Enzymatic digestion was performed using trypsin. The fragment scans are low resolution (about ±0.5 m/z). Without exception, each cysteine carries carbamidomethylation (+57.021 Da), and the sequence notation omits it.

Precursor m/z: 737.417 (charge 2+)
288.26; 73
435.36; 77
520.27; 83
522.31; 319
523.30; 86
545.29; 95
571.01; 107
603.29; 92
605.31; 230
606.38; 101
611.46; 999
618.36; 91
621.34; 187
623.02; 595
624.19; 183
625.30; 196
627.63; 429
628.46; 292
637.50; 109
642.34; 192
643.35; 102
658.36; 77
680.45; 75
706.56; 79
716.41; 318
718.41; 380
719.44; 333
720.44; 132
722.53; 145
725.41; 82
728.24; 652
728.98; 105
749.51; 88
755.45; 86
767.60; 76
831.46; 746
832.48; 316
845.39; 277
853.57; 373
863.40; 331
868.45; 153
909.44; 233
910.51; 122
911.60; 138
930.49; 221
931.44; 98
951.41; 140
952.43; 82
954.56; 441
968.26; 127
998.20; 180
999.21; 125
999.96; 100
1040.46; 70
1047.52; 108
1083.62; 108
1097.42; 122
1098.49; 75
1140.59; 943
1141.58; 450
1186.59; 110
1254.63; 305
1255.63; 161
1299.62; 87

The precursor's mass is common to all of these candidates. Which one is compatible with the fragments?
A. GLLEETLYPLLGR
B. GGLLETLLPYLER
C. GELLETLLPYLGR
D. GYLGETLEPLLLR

The peptide is GYLGETLEPLLLR (D). Counting the matched b and y ions gives 4 for A, 4 for B, 5 for C and 13 for D.

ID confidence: almost certain
Peak labels:
288.26: y2
611.46: y5
853.57: y7
954.56: y8
1083.62: y9
1140.59: y10
571.01: y10++
627.63: y11++
520.27: b5
621.34: b6
863.40: b8
1186.59: b11
1299.62: b12
603.29: b6-H2O
716.41: b7-H2O
845.39: b8-H2O
728.24: prec-H2O++
1141.58: y10 iso1